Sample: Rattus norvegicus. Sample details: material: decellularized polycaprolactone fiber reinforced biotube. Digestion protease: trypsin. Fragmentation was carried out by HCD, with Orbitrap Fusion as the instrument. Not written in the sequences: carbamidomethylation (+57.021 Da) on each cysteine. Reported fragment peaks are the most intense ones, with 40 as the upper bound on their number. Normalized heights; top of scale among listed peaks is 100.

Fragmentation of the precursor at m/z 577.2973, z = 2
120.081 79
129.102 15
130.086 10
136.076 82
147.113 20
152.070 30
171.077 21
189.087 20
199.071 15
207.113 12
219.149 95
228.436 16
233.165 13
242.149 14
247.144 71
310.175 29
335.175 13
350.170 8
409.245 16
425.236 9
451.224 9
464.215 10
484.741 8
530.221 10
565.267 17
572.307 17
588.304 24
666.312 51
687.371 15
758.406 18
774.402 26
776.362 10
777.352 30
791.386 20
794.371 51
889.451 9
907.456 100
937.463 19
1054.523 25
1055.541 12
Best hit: VFLQTTEGMK - 99%
Modified residues: none
Elemental formula: C51H84N12O16S
Calculated monoisotopic mass: 1152.5849 Da
Error: -4.2 ppm
Measured neutral mass: 1152.580 Da
Order not shown by the fragments: G8-M9
Annotated peaks: imm. F (120.081), y1-18 (129.102), y1-17 (130.086), y1 (147.113), a2 (219.149), int(LQ) (242.149), b2 (247.144), y3 (335.175), y4 (464.215), y5 (565.267), b5-17 (572.307), y6 (666.312), y7-18 (776.362), y7-17 (777.352), y7 (794.371), y8-18 (889.451), y8 (907.456), y9 (1054.523)